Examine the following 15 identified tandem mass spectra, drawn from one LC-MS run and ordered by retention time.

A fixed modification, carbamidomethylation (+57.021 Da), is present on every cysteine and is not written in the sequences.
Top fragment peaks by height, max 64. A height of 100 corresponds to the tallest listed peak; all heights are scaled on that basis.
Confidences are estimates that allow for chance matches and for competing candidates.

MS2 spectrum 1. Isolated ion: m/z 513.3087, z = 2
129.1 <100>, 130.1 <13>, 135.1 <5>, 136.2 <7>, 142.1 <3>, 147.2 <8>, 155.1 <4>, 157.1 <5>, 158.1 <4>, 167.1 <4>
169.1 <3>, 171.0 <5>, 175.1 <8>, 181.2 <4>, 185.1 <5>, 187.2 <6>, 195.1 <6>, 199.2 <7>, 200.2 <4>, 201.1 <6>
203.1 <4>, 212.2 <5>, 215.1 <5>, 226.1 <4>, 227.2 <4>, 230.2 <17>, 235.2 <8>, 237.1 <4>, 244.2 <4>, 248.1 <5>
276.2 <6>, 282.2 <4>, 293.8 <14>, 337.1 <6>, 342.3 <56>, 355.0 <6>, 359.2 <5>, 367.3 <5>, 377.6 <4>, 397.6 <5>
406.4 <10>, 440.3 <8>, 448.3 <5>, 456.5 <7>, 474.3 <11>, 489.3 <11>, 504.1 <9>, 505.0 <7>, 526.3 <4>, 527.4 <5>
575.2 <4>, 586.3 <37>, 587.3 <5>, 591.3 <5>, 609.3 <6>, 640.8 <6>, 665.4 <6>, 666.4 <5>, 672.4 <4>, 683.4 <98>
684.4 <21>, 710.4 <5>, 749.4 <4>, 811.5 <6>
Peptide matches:
  LTKPPGSLGR (0.99)
Precursor mass error: -0.1 ppm
Residues whose order the peaks leave open: L1-T2, G6-G9
Assignments:
683.4,y(7)
342.3,y(7)(2+)
586.3,y(6)
684.4,y(7) iso1
293.8,y(6)(2+)
489.3,y(5)
406.4,y(8)(2+)
504.1,p-H2O(2+)
175.1,y(1)
440.3,b(4)
187.2,a(2)
811.5,y(8)
665.4,y(7)-H2O
157.1,y(1)-H2O
587.3,y(6) iso1

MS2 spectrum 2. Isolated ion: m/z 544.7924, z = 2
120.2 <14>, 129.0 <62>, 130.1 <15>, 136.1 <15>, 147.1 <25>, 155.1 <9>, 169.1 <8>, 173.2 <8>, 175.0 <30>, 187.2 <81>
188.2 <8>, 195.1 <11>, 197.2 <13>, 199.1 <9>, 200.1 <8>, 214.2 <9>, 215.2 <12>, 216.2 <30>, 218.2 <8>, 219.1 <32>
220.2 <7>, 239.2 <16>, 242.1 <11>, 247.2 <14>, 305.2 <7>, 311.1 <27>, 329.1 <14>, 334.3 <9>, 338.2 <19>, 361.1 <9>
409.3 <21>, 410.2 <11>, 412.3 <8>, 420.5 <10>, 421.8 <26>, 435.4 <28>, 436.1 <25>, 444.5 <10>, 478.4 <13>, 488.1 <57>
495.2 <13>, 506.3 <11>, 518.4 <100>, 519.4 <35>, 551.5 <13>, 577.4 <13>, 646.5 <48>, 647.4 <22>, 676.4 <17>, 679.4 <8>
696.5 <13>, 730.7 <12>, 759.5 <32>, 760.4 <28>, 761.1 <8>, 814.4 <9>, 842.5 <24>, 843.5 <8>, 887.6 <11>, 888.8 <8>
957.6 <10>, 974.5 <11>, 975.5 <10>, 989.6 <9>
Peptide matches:
  VFYKDAFAK (0.99)
Precursor mass error: +0.0 ppm
Residues whose order the peaks leave open: K4-D5, A6-F7
Assignments:
129.0,y(1)-H2O
219.1,a(2)
421.8,y(7)(2+)
436.1,y(4)
147.1,y(1)
842.5,y(7)
136.1,imm. Y
120.2,imm. F
247.2,b(2)
495.2,y(8)(2+)
989.6,y(8)
218.2,y(2)
843.5,y(7) iso1
679.4,y(6)

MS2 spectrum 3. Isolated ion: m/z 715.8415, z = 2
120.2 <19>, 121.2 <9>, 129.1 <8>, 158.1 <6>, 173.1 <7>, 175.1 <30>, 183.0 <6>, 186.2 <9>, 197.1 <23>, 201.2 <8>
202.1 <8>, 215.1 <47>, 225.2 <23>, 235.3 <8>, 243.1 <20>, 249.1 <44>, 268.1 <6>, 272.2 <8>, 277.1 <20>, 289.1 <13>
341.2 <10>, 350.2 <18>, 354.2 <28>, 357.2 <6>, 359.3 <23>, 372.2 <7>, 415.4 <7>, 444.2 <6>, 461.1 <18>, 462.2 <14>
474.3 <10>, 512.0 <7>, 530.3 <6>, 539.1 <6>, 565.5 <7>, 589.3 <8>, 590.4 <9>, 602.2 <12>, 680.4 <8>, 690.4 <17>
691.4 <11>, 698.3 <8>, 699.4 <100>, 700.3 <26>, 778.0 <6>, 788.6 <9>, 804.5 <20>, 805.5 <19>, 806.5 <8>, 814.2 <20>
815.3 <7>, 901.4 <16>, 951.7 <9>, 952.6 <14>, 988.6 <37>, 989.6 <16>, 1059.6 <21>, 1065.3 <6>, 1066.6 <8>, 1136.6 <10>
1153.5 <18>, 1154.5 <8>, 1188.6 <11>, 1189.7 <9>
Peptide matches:
  ELEASSDPQDLAR (0.99)
Precursor mass error: -0.0 ppm
Residues whose order the peaks leave open: E1-L2, S6-D7, L11-A12
Assignments:
699.4,y(6)
215.1,a(2)
988.6,y(9)
175.1,y(1)
354.2,b(3)-H2O
700.3,y(6) iso1
359.3,y(3)
225.2,b(2)-H2O
1059.6,y(10)
243.1,b(2)
350.2,y(6)(2+)
901.4,y(8)
989.6,y(9) iso1
602.2,y(5)
1188.6,y(11)
341.2,y(3)-H2O or y(6)-H2O(2+)
474.3,y(4)
1189.7,y(11) iso1
589.3,a(6)
372.2,b(3)
530.3,b(5)
158.1,y(1)-NH3

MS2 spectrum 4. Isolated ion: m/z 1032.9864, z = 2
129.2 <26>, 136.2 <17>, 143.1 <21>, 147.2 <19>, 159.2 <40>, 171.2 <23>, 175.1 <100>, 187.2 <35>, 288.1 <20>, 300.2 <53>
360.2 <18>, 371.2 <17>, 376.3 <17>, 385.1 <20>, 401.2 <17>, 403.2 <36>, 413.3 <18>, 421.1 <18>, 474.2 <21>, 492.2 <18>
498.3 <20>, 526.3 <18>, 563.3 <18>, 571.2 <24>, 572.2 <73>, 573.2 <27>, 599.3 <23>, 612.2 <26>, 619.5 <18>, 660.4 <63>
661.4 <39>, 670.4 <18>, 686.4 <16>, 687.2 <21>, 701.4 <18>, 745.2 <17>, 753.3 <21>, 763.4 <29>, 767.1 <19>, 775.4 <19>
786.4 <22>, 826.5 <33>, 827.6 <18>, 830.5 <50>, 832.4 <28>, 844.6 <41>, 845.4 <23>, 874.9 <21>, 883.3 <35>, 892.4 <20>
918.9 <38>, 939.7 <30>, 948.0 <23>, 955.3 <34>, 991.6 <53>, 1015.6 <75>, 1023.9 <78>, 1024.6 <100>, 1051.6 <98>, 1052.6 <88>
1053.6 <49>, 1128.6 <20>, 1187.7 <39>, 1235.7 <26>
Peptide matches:
  SVTGEDVDMVSLGGPEAHHK (0.90)
Precursor mass error: +0.0 ppm
Residues whose order the peaks leave open: S1-V2, G4-E5, D6-L12, G14-E16
Assignments:
1023.9,p-H2O(2+)
159.2,a(2)
403.2,y(3)-H2O
187.2,b(2)
832.4,y(8)
129.2,y(1)-H2O
571.2,b(6)-H2O
474.2,b(5)
288.1,b(3)
775.4,y(7)
147.2,y(1)
492.2,y(4)
670.4,b(7)-H2O
421.1,y(3)
701.4,y(6)-NH3

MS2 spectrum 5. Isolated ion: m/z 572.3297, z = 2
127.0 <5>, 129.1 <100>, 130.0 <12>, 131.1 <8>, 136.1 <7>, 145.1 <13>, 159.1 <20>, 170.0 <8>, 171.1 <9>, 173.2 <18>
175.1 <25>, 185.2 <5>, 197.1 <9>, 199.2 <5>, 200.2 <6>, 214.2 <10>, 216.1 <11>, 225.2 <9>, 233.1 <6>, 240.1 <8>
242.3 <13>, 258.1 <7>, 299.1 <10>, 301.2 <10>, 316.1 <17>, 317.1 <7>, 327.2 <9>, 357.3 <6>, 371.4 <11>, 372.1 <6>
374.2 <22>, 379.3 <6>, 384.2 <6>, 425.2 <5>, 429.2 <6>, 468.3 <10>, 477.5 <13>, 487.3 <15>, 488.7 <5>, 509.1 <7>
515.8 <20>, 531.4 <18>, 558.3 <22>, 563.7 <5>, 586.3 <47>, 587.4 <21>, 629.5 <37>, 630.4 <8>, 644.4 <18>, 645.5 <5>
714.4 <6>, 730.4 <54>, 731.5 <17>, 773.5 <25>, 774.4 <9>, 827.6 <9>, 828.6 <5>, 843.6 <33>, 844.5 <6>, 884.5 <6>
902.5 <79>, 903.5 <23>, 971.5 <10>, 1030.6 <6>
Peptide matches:
  TAQLTAALGAAR (0.99)
Precursor mass error: +3.6 ppm
Residues whose order the peaks leave open: T1-A2
Assignments:
730.4,y(8)
586.3,b(6)
629.5,y(7)
843.6,y(9)
175.1,y(1)
374.2,y(4)
558.3,y(6)
587.4,b(6) iso1
173.2,b(2)
731.5,y(8) iso1
487.3,y(5)
145.1,a(2)
477.5,y(10)-H2O(2+)
301.2,b(3)
971.5,y(10)
827.6,b(9)
630.4,y(7) iso1
844.5,y(9) iso1
828.6,b(9) iso1

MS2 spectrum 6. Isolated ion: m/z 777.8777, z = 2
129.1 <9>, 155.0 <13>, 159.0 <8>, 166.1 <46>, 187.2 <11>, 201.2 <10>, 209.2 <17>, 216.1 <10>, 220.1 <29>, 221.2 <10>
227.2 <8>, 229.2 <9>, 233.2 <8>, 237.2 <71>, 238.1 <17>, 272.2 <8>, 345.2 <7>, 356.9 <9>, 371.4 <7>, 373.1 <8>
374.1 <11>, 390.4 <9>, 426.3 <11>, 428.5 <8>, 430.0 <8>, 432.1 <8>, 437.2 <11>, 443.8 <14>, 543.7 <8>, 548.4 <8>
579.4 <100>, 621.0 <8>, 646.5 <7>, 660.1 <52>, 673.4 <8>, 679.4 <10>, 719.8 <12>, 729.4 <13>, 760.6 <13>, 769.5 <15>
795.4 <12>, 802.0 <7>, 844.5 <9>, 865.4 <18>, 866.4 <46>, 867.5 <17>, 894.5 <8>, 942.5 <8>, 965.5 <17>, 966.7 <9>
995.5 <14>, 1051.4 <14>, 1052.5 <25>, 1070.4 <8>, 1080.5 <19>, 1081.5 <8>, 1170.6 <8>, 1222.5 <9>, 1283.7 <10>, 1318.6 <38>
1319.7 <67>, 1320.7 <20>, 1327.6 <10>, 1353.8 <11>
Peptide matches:
  VHPGLGEWMSANTR (0.90)
Precursor mass error: -0.0 ppm
Residues whose order the peaks leave open: V1-H2, P3-L5, G6-E7, S10-A11, N12-R14
Assignments:
237.2,b(2)
660.1,y(12)(2+)
1318.6,y(12)
865.4,y(7)
209.2,a(2)
1051.4,y(9)
679.4,y(6)
390.4,y(3)
159.0,imm. W
548.4,y(5)
673.4,b(7)-NH3

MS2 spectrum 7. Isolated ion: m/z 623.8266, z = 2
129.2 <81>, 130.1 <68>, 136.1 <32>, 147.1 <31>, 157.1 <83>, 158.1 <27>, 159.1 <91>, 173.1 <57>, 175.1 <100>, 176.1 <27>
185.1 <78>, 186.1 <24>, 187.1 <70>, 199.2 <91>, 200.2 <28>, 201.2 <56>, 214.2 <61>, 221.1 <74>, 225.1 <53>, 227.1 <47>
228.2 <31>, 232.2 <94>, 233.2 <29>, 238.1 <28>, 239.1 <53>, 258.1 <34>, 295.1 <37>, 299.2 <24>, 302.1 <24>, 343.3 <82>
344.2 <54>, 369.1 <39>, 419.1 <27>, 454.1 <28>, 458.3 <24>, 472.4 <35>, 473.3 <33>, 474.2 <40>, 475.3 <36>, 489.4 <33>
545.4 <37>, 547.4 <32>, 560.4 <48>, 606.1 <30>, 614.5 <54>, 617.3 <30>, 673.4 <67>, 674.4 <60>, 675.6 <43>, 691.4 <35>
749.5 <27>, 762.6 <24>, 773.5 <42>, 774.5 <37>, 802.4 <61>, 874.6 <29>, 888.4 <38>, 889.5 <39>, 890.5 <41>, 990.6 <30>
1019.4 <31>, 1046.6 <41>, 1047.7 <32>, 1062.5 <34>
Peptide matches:
  AIEELMAGSGLR (0.90)
Precursor mass error: -0.1 ppm
Residues whose order the peaks leave open: A1-I2, E3-L5, G8-L11
Assignments:
175.1,y(1)
157.1,a(2) or y(1)-H2O
185.1,b(2)
560.4,y(6)
691.4,y(7)
1062.5,y(10)
489.4,y(5)
458.3,y(9)-H2O(2+)

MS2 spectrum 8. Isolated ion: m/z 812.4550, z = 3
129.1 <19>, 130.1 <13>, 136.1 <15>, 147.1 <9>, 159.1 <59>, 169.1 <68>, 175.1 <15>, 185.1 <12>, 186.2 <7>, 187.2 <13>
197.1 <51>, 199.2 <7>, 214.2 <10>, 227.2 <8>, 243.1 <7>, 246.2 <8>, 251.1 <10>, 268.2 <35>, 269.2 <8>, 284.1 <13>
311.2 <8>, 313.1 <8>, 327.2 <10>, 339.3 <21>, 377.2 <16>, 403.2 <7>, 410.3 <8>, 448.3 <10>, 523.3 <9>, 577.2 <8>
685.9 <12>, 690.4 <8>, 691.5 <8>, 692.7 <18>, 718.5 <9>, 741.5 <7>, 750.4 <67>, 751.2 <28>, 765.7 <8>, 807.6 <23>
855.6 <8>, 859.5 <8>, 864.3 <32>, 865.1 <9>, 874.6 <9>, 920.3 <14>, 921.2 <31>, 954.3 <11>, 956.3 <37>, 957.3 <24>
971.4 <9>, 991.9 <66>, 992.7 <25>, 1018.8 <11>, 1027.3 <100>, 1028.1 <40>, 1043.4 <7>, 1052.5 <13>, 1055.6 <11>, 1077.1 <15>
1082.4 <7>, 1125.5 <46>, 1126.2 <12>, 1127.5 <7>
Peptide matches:
  SVPVAAALLDDKQRPALLEATEK (0.99)
Precursor mass error: +0.0 ppm
Residues whose order the peaks leave open: S1-V2, A7-L8, K12-Q13, A16-L17, T21-E22
Assignments:
1027.3,y(19)(2+)
169.1,b(2)-H2O
991.9,y(18)(2+)
159.1,a(2)
1125.5,y(21)(2+)
956.3,y(17)(2+)
864.3,y(15)(2+)
807.6,y(14)(2+)
129.1,y(1)-H2O
692.7,y(12)(2+)
377.2,y(3)
1077.1,y(20)(2+)
284.1,b(3)
187.2,b(2)
1052.5,b(11)
448.3,y(4)
971.4,y(9)
874.6,y(8)
147.1,y(1)
690.4,y(6)
577.2,y(5)
1127.5,y(10)

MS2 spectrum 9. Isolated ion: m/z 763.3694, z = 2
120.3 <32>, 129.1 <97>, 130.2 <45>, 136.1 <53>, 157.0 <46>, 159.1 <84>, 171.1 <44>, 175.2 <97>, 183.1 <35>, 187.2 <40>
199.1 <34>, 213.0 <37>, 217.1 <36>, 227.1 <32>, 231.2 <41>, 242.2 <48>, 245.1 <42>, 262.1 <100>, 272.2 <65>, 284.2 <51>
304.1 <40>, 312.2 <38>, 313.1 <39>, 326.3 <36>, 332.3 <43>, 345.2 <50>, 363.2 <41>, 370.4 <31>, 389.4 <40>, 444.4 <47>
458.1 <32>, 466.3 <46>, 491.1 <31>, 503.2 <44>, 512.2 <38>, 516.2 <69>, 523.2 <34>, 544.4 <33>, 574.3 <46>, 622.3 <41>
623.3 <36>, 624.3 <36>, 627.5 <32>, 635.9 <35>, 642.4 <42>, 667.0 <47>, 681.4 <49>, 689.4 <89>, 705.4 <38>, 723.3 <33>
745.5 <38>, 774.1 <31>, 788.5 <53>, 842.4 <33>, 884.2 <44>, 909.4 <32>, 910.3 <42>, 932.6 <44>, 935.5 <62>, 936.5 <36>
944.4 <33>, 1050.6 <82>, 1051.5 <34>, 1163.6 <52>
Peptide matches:
  M(ox)NTLDFVDQASLR (0.99)
Precursor mass error: +0.0 ppm
Residues whose order the peaks leave open: M1-N2, Q9-L12
Assignments:
262.1,b(2)
175.2,y(1)
689.4,y(6)
1050.6,y(9)
935.5,y(8)
788.5,y(7)
1163.6,y(10)
345.2,y(6)(2+) or b(3)-H2O
574.3,y(5)
363.2,b(3)
936.5,y(8) iso1
1051.5,y(9) iso1

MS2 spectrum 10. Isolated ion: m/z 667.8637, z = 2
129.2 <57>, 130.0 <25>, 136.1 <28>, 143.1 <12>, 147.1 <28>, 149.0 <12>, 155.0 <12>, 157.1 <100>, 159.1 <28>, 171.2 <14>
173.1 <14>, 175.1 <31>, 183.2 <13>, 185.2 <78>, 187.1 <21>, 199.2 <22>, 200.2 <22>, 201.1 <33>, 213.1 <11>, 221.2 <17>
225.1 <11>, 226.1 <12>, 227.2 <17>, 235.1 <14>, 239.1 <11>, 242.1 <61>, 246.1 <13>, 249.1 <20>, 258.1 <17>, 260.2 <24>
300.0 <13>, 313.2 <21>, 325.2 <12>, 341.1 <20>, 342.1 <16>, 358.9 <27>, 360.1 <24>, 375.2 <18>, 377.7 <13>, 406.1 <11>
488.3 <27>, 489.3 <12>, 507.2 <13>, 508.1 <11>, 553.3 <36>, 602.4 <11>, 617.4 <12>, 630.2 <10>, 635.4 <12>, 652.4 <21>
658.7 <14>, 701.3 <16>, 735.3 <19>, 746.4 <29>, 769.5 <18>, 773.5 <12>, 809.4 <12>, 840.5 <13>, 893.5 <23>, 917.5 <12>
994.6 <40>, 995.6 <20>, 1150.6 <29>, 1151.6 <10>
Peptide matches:
  ALGVTFEEIDIK (0.99)
Precursor mass error: -0.1 ppm
Residues whose order the peaks leave open: A1-L2
Assignments:
157.1,a(2)
185.2,b(2)
242.1,b(3)
129.2,y(1)-H2O
994.6,y(8)
1150.6,y(10)
746.4,y(6)
147.1,y(1)
488.3,y(4)
260.2,y(2)
893.5,y(7)
313.2,a(4)
995.6,y(8) iso1
341.1,b(4)
375.2,y(3)
617.4,y(5)
1151.6,y(10) iso1

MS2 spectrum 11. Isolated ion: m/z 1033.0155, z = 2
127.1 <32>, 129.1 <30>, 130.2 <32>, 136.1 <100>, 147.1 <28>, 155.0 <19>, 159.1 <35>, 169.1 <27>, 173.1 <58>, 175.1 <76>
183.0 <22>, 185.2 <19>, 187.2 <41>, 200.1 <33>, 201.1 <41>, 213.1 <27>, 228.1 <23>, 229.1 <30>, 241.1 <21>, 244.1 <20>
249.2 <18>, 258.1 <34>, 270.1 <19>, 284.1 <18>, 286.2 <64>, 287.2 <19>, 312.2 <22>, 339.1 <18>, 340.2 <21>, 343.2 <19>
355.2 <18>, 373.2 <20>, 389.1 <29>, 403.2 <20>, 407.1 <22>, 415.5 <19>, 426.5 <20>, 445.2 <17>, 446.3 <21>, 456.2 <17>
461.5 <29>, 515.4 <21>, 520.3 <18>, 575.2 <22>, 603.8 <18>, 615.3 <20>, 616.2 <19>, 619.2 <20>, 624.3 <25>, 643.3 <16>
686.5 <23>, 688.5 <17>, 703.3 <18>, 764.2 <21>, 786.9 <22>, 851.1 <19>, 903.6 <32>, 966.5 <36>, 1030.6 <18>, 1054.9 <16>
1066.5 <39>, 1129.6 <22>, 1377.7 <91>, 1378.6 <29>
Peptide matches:
  VWSSLDPDVYTVQSVVDR (0.99)
Precursor mass error: +0.0 ppm
Residues whose order the peaks leave open: V1-W2, S4-D6, P7-V9, T11-V12, S14-V15, V16-D17
Assignments:
136.1,imm. Y
1377.7,y(12)
175.1,y(1)
286.2,b(2)
1066.5,y(9)
159.1,imm. W
258.1,a(2)
903.6,y(8)
389.1,y(3)
1378.6,y(12) iso1
575.2,y(5)
373.2,b(3)
355.2,b(3)-H2O
703.3,y(6)

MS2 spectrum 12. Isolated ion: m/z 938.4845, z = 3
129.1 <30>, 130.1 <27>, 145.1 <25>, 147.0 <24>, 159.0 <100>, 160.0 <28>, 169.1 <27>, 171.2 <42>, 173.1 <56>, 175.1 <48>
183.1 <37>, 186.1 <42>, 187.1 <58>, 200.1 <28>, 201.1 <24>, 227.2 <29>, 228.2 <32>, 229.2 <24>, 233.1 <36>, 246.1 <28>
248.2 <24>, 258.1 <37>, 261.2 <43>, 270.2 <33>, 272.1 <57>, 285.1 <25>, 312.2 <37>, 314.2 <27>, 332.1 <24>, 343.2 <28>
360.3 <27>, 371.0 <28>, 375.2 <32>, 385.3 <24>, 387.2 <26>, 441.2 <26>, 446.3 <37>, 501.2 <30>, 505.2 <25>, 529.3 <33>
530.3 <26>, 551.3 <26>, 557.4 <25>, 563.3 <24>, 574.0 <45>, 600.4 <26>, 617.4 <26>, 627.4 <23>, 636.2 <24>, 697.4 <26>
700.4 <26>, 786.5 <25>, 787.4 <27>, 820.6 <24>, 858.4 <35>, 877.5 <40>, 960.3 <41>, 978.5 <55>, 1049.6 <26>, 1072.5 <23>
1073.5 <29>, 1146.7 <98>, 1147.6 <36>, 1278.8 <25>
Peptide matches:
  FIATNPDVTGPSAEGPLPATGSVAAMITK (0.90)
Precursor mass error: -0.0 ppm
Residues whose order the peaks leave open: F1-I2, T4-V8, T9-P11, S12-L17, A19-T20, S22-A24, A25-I27
Assignments:
1146.7,y(12)
978.5,y(21)(2+) or y(10)
574.0,y(12)(2+)
261.2,b(2)
877.5,y(9)
1147.6,y(12) iso1
233.1,a(2)
858.4,b(8)
529.3,b(5)-H2O
129.1,y(1)-H2O
343.2,y(3)-H2O
314.2,b(3)-H2O
617.4,y(6)-NH3
1049.6,y(11)
557.4,b(11)(2+)
820.6,y(8)
147.0,y(1)
332.1,b(3)
248.2,y(2)
563.3,y(5)
627.4,b(6)-NH3

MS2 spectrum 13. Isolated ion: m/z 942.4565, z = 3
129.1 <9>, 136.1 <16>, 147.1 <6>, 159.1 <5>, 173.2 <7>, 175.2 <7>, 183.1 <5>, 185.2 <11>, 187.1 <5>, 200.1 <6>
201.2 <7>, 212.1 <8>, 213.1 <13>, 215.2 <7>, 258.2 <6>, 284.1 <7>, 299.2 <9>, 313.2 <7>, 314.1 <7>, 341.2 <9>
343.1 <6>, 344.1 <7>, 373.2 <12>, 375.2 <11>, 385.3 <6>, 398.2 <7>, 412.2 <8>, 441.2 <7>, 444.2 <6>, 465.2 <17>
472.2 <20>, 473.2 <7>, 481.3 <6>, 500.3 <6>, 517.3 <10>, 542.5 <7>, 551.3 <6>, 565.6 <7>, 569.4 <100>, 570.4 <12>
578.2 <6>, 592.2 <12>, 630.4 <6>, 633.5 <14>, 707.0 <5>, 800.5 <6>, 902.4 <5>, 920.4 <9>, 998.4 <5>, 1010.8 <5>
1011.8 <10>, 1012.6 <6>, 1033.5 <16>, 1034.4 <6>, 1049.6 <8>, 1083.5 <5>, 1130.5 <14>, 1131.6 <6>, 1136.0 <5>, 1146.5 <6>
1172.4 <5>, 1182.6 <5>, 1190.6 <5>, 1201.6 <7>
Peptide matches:
  NPEYSDTLYVTELVAPNTVNTMPEK (0.90)
Precursor mass error: -0.0 ppm
Residues whose order the peaks leave open: N1-P2, Y4-L8, T11-E12, L13-V14, N17-M22, P23-E24
Assignments:
136.1,imm. Y
1033.5,y(9)
1130.5,y(10)
373.2,y(3)
517.3,y(9)(2+)
920.4,b(8)
341.2,b(3)
129.1,y(1)-H2O
212.1,b(2)
1201.6,y(11)
313.2,a(3)
1131.6,y(10) iso1
1034.4,y(9) iso1
258.2,y(2)-H2O
800.5,y(7)-H2O
147.1,y(1)
1083.5,b(9)
187.1,y(3)(2+)
707.0,b(12)(2+)
1182.6,b(10)

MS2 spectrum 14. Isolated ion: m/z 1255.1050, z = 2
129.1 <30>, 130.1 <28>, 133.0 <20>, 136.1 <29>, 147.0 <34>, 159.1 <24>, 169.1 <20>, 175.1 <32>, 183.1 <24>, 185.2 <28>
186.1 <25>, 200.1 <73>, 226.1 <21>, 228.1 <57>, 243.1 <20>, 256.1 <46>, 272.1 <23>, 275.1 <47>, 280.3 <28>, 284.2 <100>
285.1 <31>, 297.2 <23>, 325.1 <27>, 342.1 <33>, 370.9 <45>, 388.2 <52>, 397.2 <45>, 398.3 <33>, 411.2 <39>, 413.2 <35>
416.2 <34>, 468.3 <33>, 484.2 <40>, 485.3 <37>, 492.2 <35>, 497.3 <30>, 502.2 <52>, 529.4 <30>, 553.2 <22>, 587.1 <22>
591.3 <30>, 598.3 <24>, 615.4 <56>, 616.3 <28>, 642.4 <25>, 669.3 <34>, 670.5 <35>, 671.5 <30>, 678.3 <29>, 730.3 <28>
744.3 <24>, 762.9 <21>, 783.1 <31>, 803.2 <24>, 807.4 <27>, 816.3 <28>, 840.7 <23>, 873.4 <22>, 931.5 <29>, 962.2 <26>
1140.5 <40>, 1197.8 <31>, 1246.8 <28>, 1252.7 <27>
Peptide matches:
  DDRDIEAFPQYLDDVVALMGAR (0.90)
Precursor mass error: -0.0 ppm
Residues whose order the peaks leave open: R3-D4, A7-F8, P9-D13, V15-A21
Assignments:
228.1,y(2)-H2O
615.4,b(5)
502.2,b(4)
1140.5,y(20)(2+)
484.2,b(4)-H2O
416.2,y(4)-H2O
175.1,y(1)
1197.8,y(21)(2+)
529.4,y(5)-H2O
136.1,imm. Y
931.5,y(9)
616.3,b(5) iso1
816.3,y(8)
962.2,b(8)
598.3,b(5)-NH3
744.3,b(6)

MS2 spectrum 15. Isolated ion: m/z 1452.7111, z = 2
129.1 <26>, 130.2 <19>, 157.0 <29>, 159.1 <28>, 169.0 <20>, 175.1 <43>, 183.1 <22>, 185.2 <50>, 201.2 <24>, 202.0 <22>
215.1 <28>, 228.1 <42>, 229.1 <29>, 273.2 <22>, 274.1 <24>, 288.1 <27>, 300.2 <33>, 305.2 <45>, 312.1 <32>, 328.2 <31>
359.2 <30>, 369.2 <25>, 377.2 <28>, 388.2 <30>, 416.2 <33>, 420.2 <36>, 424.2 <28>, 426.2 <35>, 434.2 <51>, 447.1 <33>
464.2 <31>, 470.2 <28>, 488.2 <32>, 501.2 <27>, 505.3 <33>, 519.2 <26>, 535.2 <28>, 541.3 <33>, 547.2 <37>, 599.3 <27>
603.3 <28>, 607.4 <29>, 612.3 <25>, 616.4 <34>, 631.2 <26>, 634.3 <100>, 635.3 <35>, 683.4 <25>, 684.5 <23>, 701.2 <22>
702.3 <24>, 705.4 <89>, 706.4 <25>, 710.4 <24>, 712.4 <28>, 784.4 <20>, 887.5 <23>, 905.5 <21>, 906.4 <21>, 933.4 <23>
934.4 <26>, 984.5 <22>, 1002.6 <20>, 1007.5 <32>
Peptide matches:
  IASNFDVFDFELSGQDITSIASLETGK (0.90)
Precursor mass error: -0.0 ppm
Residues whose order the peaks leave open: I1-A2, S3-S13, G14-T18, S19-I20, T25-K27
Assignments:
634.3,y(6)
705.4,y(7)
434.2,y(4)
185.2,b(2)
305.2,y(3)
547.2,y(5)
635.3,y(6) iso1
505.3,a(5)
157.0,a(2)
129.1,y(1)-H2O
631.2,b(6)-NH3
369.2,b(4)-NH3
706.4,y(7) iso1
710.4,y(14)(2+)
887.5,y(9)-H2O
905.5,y(9)

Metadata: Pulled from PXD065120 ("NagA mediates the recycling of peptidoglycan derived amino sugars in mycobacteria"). Material from Mycolicibacterium smegmatis was analysed. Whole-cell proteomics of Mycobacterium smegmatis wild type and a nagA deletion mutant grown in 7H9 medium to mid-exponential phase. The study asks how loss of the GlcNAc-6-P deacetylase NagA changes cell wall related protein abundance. Sample conditions: material: whole cells; medium: Middlebrook 7H9; time: mid-exponential phase (OD600 0.8); genotype: wild type. The digest was prepared with trypsin. Acquired on Orbitrap Fusion. Fragment masses are of low resolution, good to about 0.5 m/z.